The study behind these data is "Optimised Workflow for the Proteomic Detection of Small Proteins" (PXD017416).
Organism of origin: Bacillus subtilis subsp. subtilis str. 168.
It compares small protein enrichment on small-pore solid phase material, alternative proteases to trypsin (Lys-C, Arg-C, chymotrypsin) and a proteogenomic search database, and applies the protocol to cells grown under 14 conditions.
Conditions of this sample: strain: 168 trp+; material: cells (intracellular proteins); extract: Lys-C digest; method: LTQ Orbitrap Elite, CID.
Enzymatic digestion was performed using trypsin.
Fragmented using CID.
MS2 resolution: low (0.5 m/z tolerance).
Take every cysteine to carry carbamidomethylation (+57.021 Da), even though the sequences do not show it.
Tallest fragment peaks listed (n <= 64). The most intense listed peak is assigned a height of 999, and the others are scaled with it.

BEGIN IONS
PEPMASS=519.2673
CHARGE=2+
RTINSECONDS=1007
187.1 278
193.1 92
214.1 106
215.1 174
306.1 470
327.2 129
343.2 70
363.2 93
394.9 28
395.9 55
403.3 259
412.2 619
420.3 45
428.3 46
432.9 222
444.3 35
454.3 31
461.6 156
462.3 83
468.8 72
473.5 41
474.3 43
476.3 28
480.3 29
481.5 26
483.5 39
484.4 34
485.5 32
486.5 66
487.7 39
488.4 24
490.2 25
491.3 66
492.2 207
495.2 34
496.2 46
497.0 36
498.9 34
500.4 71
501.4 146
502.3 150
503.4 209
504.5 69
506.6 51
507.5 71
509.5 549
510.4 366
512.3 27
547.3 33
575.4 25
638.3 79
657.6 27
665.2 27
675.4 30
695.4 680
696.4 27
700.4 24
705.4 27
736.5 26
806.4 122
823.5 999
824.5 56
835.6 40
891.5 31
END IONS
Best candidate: TLQGFQSEK [confident, 99%]
PTMs: none
Formula: C45H72N12O16
Error: +1.1 ppm
Intensity explained: 47%
Cleavages seen: 7 of 8
Protein's organism: Bacillus subtilis
Observed mass: 1036.520 Da
Peak labels: 363.2 is y3, 491.3 is y4, 638.3 is y5, 695.4 is y6, 823.5 is y7, 412.2 is y7^2, 468.8 is y8^2, 215.1 is b2, 343.2 is b3, 547.3 is b5, 675.4 is b6, 891.5 is b8, 474.3 is y4-NH3, 806.4 is y7-NH3, 403.3 is y7-H2O^2, 187.1 is a2, 696.4 is y6 13C, 824.5 is y7 13C